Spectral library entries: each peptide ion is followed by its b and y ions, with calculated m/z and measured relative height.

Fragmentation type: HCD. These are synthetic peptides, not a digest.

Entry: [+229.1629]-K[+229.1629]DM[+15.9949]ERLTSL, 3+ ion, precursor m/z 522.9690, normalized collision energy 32
1) 865.445 <90> [y7]
2) 718.409 <50> [y6]
3) 674.887 <180> [b7²⁺]
4) 589.367 <50> [y5]
5) 489.770 <70> [b4²⁺]
6) 425.249 <40> [b3²⁺]
7) 351.731 <999> [b2²⁺]
8) 320.182 <20> [y3]
9) 294.218 <80> [b1²⁺]
10) 219.134 <190> [y2]
11) 132.102 <100> [y1]

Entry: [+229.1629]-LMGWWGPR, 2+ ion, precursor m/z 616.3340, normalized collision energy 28
1) 1057.549 <51> [b7]
2) 960.496 <360> [b6]
3) 903.475 <360> [b5]
4) 889.414 <443> [y7]
5) 758.373 <237> [y6]
6) 717.396 <422> [b4]
7) 701.352 <72> [y5]
8) 531.316 <185> [b3]
9) 515.273 <124> [y4]
10) 474.295 <299> [b2]
11) 343.254 <999> [b1]
12) 329.193 <165> [y3]
13) 272.172 <113> [y2]
14) 175.119 <227> [y1]

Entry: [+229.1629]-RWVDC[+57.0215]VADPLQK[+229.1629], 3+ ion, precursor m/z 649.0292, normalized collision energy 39
1) 1231.609 <90> [b8]
2) 1159.634 <20> [y8]
3) 1116.582 <20> [b7]
4) 1045.545 <20> [b6]
5) 946.477 <20> [b5]
6) 900.535 <30> [y6]
7) 829.498 <60> [y5]
8) 786.446 <110> [b4]
9) 721.377 <20> [b10²⁺]
10) 714.471 <659> [y4]
11) 671.419 <20> [b3]
12) 664.835 <50> [b9²⁺]
13) 617.418 <180> [y3]
14) 616.308 <999> [b8²⁺]
15) 580.321 <70> [y8²⁺]
16) 558.795 <160> [b7²⁺]
17) 523.276 <160> [b6²⁺]
18) 504.334 <450> [y2]
19) 473.742 <300> [b5²⁺]
20) 415.253 <10> [y5²⁺]
21) 393.727 <679> [b4²⁺]
22) 386.271 <40> [b1]
23) 376.276 <310> [y1]
24) 357.739 <170> [y4²⁺]
25) 336.213 <30> [b3²⁺]
26) 309.213 <20> [y3²⁺]
27) 286.679 <20> [b2²⁺]

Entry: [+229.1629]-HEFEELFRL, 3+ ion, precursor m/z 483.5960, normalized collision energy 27
1) 953.509 <90> [y7]
2) 901.425 <120> [b5]
3) 806.441 <569> [y6]
4) 772.383 <140> [b4]
5) 677.398 <839> [y5]
6) 643.340 <240> [b3]
7) 548.355 <649> [y4]
8) 507.758 <70> [b6²⁺]
9) 496.272 <989> [b2]
10) 477.258 <90> [y7²⁺]
11) 451.216 <699> [b5²⁺]
12) 435.271 <719> [y3]
13) 403.724 <20> [y6²⁺]
14) 386.695 <999> [b4²⁺]
15) 367.229 <539> [b1]
16) 322.174 <619> [b3²⁺]
17) 288.203 <140> [y2]
18) 274.681 <60> [y4²⁺]
19) 248.639 <400> [b2²⁺]
20) 184.118 <70> [b1²⁺]
21) 132.102 <30> [y1]

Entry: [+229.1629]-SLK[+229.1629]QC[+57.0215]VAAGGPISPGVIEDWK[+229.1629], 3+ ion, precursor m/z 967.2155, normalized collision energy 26
1) 1583.863 <40> [y13]
2) 1430.819 <40> [b10]
3) 1372.767 <80> [y10]
4) 1259.683 <140> [y9]
5) 1174.702 <60> [b6]
6) 1172.651 <420> [y8]
7) 1169.646 <160> [b19²⁺]
8) 1075.599 <60> [y7]
9) 1047.611 <100> [b17²⁺]
10) 991.069 <190> [b16²⁺]
11) 941.535 <60> [b15²⁺]
12) 919.509 <200> [y5]
13) 864.498 <999> [b13²⁺]
14) 820.982 <559> [b12²⁺]
15) 806.425 <120> [y4]
16) 792.435 <50> [y13²⁺]
17) 764.440 <50> [b11²⁺]
18) 763.924 <70> [y12²⁺]
19) 735.414 <130> [y11²⁺]
20) 715.913 <330> [b10²⁺]
21) 687.402 <190> [b9²⁺]
22) 677.382 <70> [y3]
23) 658.892 <300> [b8²⁺]
24) 630.345 <170> [y9²⁺]
25) 623.373 <180> [b7²⁺]
26) 587.855 <110> [b6²⁺]
27) 586.829 <260> [y8²⁺]
28) 562.355 <260> [y2]
29) 538.320 <40> [b5²⁺]
30) 376.276 <70> [y1]

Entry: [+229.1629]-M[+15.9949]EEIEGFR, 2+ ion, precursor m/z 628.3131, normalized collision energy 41
1) 934.439 <90> [b6]
2) 879.421 <360> [y7]
3) 877.417 <70> [b5]
4) 750.378 <260> [y6]
5) 748.375 <60> [b4]
6) 635.291 <160> [b3]
7) 621.336 <380> [y5]
8) 508.251 <110> [y4]
9) 506.248 <50> [b2]
10) 379.209 <999> [y3]
11) 377.206 <40> [b1]
12) 322.187 <70> [y2]
13) 175.119 <899> [y1]

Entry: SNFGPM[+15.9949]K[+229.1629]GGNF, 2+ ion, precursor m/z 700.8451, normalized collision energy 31
1) 1199.608 <170> [y9]
2) 1052.540 <829> [y8]
3) 1007.518 <100> [b7]
4) 995.518 <749> [y7]
5) 898.465 <160> [y6]
6) 751.430 <559> [y5]
7) 618.306 <60> [b10²⁺]
8) 600.308 <749> [y9²⁺]
9) 526.773 <749> [y8²⁺]
10) 504.263 <140> [b7²⁺]
11) 498.263 <909> [y7²⁺]
12) 406.172 <80> [b4]
13) 349.151 <200> [b3]
14) 280.129 <100> [y2]
15) 202.082 <999> [b2]
16) 166.086 <70> [y1]

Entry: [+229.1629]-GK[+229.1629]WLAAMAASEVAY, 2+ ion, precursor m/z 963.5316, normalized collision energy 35
1) 1358.802 <10> [b9]
2) 1287.765 <30> [b8]
3) 1216.728 <40> [b7]
4) 1085.687 <70> [b6]
5) 1014.650 <70> [b5]
6) 943.613 <50> [b4]
7) 872.995 <20> [b13²⁺]
8) 837.476 <60> [b12²⁺]
9) 830.529 <50> [b3]
10) 787.942 <400> [b11²⁺]
11) 723.421 <470> [b10²⁺]
12) 679.905 <749> [b9²⁺]
13) 644.386 <999> [b8²⁺]
14) 608.867 <819> [b7²⁺]
15) 287.192 <10> [b1]
16) 253.118 <80> [y2]
17) 182.081 <90> [y1]

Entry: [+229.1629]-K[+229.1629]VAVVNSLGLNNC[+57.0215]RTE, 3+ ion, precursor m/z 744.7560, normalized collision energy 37
1) 1546.764 <20> [y14]
2) 1475.727 <20> [y13]
3) 1376.659 <60> [y12]
4) 1277.590 <120> [y11]
5) 1163.547 <100> [y10]
6) 1156.745 <20> [b7]
7) 1076.515 <100> [y9]
8) 1069.713 <30> [b6]
9) 963.431 <320> [y8]
10) 955.670 <50> [b5]
11) 906.410 <60> [y7]
12) 856.602 <100> [b4]
13) 793.326 <150> [y6]
14) 777.493 <20> [b11²⁺]
15) 757.534 <120> [b3]
16) 720.471 <20> [b10²⁺]
17) 686.497 <50> [b2]
18) 679.283 <70> [y5]
19) 663.929 <170> [b9²⁺]
20) 635.418 <60> [b8²⁺]
21) 587.428 <80> [b1]
22) 578.876 <400> [b7²⁺]
23) 565.240 <50> [y4]
24) 535.360 <549> [b6²⁺]
25) 478.339 <380> [b5²⁺]
26) 428.805 <809> [b4²⁺]
27) 405.209 <30> [y3]
28) 379.270 <999> [b3²⁺]
29) 343.752 <230> [b2²⁺]
30) 294.218 <130> [b1²⁺]
31) 249.108 <30> [y2]
32) 148.060 <20> [y1]

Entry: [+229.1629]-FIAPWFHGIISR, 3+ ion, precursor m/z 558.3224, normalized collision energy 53
1) 844.492 <10> [b5]
2) 829.468 <20> [y7]
3) 682.399 <50> [y6]
4) 658.413 <30> [b4]
5) 561.360 <569> [b3]
6) 545.341 <230> [y5]
7) 490.323 <699> [b2]
8) 488.319 <40> [y4]
9) 377.239 <999> [b1]
10) 375.235 <60> [y3]
11) 341.703 <30> [y6²⁺]
12) 262.151 <70> [y2]
13) 175.119 <220> [y1]

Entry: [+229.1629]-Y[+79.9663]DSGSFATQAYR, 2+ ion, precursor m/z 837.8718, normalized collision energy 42
1) 1500.625 <50> [b11]
2) 1266.524 <20> [b9]
3) 1202.544 <80> [y11]
4) 1087.517 <340> [y10]
5) 1037.418 <140> [b7]
6) 1000.485 <100> [y9]
7) 966.381 <150> [b6]
8) 943.463 <40> [y8]
9) 856.431 <80> [y7]
10) 819.312 <350> [b5]
11) 732.280 <210> [b4]
12) 709.363 <130> [y6]
13) 675.259 <90> [b3]
14) 638.326 <110> [y5]
15) 588.227 <579> [b2]
16) 537.278 <120> [y4]
17) 473.200 <280> [b1]
18) 409.219 <220> [y3]
19) 338.182 <230> [y2]
20) 175.119 <999> [y1]

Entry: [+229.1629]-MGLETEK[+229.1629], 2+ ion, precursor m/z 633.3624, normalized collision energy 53
1) 761.406 <30> [b5]
2) 735.409 <50> [y4]
3) 660.359 <190> [b4]
4) 606.366 <90> [y3]
5) 531.316 <290> [b3]
6) 505.318 <110> [y2]
7) 418.232 <999> [b2]
8) 376.276 <420> [y1]
9) 361.211 <629> [b1]

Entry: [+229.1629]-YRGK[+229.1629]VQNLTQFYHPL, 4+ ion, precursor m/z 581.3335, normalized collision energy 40
1) 979.057 <10> [b12²⁺]
2) 965.547 <30> [y14²⁺]
3) 897.525 <130> [b11²⁺]
4) 823.991 <509> [b10²⁺]
5) 759.961 <240> [b9²⁺]
6) 709.438 <110> [b8²⁺]
7) 653.040 <30> [b12³⁺]
8) 652.896 <160> [b7²⁺]
9) 644.034 <40> [y14³⁺]
10) 598.686 <120> [b11³⁺]
11) 595.874 <40> [b6²⁺]
12) 549.663 <509> [b10³⁺]
13) 549.335 <60> [b2]
14) 531.845 <10> [b5²⁺]
15) 506.977 <180> [b9³⁺]
16) 473.294 <70> [b8³⁺]
17) 435.599 <100> [b7³⁺]
18) 397.585 <20> [b6³⁺]
19) 366.214 <20> [y3]
20) 229.155 <999> [y2]
21) 132.102 <10> [y1]